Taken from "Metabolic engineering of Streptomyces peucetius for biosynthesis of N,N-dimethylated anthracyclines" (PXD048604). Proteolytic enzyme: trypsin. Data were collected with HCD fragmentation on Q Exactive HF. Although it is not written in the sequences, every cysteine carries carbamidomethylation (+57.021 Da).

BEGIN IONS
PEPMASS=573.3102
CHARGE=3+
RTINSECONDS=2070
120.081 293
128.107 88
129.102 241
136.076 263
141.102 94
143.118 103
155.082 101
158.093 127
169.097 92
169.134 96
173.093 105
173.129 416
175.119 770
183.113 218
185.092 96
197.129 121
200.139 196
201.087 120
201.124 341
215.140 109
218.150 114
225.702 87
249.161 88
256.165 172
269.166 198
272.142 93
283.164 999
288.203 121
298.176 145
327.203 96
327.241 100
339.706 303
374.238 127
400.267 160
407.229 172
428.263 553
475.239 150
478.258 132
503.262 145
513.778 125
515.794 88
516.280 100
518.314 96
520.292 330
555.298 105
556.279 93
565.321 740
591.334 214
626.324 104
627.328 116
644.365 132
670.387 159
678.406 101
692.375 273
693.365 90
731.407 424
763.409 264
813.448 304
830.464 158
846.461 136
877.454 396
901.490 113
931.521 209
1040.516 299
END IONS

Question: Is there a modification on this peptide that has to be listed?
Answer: No.

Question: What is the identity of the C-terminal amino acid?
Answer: R, that is, arginine.

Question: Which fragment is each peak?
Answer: 120.081 immonium F, 136.076 immonium Y, 141.102 int. AP-CO, 155.082 int. AT-H2O, 158.093 y1-NH3+, 169.097 int. AP, 173.093 int. AT, 173.129 int. TV-CO, 175.119 y1+, 183.113 int. TV-H2O, 201.124 int. TV, 283.164 b5++, 339.706 b6++, 400.267 a4+, 428.263 b4+, 478.258 b8++, 503.262 y4-NH3+, 513.778 b9++, 520.292 y4+, 555.298 b10-H2O++, 565.321 b5+, 678.406 b6+, 692.375 y6+, 763.409 y7+, 877.454 y8+, 1040.516 y9+

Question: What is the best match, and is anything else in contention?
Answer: RATVHLYNATAPTFR
P(correct): 0.99

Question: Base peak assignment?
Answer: The ion b5++ accounts for m/z 283.164: the first 5 residues (RATVH), charge 2+.

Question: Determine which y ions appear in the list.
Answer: y1, y4, y6, y7, y8 and y9.